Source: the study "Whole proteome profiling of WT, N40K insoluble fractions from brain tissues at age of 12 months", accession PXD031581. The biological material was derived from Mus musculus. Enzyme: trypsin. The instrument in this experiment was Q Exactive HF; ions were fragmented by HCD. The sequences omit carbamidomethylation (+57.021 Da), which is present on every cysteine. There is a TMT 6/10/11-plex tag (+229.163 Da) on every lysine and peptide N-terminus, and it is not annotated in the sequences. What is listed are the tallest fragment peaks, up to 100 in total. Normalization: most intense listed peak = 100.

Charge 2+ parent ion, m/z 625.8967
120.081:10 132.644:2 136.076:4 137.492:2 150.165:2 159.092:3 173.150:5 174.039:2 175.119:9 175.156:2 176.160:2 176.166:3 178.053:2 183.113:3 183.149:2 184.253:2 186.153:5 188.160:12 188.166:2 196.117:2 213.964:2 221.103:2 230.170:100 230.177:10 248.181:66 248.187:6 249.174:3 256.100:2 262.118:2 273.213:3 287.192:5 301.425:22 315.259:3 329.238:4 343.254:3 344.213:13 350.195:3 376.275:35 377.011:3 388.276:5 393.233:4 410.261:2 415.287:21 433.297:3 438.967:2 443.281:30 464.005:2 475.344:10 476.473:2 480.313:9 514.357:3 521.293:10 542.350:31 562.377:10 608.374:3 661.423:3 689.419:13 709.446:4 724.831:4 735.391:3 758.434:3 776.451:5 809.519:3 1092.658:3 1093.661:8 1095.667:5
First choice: GGVVFSVK
Confidence: very high
Modified residues: only the fixed ones; Molecular formula: C53[13C]8H101N11[15N]2O14; Mass error: -0.9 ppm; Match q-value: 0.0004; Organism: Mus musculus; Observed mass: 1249.779 Da
Peak assignments: 120.081 Imm-F, 230.170 cleaved tag, 287.192 b1, 344.213 b2, 376.275 y1, 415.287 a3, 443.281 b3, 475.344 y2, 514.357 a4, 542.350 b4, 562.377 y3, 661.423 a5, 689.419 b5, 709.446 y4, 758.434 b6-H2O, 776.451 b6